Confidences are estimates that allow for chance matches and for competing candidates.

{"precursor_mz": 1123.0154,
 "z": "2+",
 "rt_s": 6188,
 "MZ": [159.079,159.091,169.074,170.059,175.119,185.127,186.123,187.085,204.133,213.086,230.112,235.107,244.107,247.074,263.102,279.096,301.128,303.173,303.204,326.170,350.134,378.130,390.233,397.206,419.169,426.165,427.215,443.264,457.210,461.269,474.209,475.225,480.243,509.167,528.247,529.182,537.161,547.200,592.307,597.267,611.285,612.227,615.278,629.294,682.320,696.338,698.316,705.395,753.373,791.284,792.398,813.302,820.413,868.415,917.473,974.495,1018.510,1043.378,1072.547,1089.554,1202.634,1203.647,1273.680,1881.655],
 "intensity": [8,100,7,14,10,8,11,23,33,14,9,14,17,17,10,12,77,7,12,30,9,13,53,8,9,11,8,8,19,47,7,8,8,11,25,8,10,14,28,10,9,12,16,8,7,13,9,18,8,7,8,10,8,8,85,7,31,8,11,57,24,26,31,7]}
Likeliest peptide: GGWMDFDYAIATPDLMASVGK
Probability correct: 99%
Calculated mass: 2244.0231 Da
Precursor error: -3.1 ppm
Bond coverage: 14 of 20
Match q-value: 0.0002
Protein's organism: Nitrospira moscoviensis
Observed mass: 2244.016 Da
Peaks accounted for: 159.091 imm. W | 185.127 internal AI | 186.123 y2-H2O | 204.133 y2 | 213.086 internal PD | 235.107 internal YA | 244.107 internal GW | 247.074 internal MD | 263.102 internal DF | 279.096 internal DY | 301.128 b3 | 303.204 y3 | 326.170 internal PDL | 350.134 internal DYA | 378.130 internal DFD | 390.233 y4 | 426.165 internal FDY | 427.215 internal TPDL | 443.264 y5-H2O | 457.210 internal PDLM | 461.269 y5 | 509.167 internal MDFD | 528.247 internal PDLMA | 529.182 b5-H2O | 547.200 b5 | 592.307 y6 | 615.278 internal PDLMAS | 705.395 y7 | 791.284 b7-H2O | 820.413 y8 | 917.473 y9 | 1018.510 y10 | 1043.378 b9 | 1072.547 y11-NH3 | 1089.554 y11 | 1202.634 y12 | 1203.647 y12 isotope | 1273.680 y13

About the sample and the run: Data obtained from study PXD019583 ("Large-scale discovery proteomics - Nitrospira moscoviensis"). Organism of origin: Nitrospira moscoviensis. The enzyme used for digestion was trypsin. For these measurements the instrument was Q Exactive.